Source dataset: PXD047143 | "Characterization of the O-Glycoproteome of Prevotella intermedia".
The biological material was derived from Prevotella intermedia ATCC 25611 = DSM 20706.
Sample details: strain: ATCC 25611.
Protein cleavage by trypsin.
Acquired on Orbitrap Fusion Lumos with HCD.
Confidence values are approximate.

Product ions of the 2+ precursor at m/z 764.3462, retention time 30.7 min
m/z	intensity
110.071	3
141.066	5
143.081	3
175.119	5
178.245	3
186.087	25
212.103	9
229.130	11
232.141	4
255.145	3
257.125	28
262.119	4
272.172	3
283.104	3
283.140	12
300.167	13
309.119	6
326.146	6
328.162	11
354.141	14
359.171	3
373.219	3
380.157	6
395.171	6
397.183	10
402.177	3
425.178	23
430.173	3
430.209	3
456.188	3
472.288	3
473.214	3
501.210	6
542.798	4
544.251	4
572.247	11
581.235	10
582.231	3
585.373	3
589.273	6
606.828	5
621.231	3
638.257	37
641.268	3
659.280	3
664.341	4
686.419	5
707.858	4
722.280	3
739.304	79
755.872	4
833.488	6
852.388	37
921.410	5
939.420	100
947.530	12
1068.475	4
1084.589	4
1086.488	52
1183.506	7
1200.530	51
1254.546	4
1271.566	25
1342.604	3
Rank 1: GGAAANFSITGGEM[Dioxidation]GR [0.90]
PTMs: dioxidation on M14 | Share of listed intensity explained: 77% | Backbone bonds with an ion: 12 of 15 | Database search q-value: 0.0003 | Neutral mass: 1526.678 Da | Residues the ladder does not order: G1-A3, G12-E13
Assigned peaks:
175.119 → y1
232.141 → y2
395.171 → y3
581.235 → y5
638.257 → y6
739.304 → y7
852.388 → y8
939.420 → y9
1086.488 → y10
1200.530 → y11
1271.566 → y12
1342.604 → y13
186.087 → b3
257.125 → b4
328.162 → b5
589.273 → b7
621.231 → y6-17
722.280 → y7-17
921.410 → y9-18
1068.475 → y10-18
1183.506 → y11-17
1254.546 → y12-17
425.178 → b6-17
572.247 → b7-17
659.280 → b8-17
229.130 → a4
300.167 → a5
143.081 → internal AA
262.119 → internal NF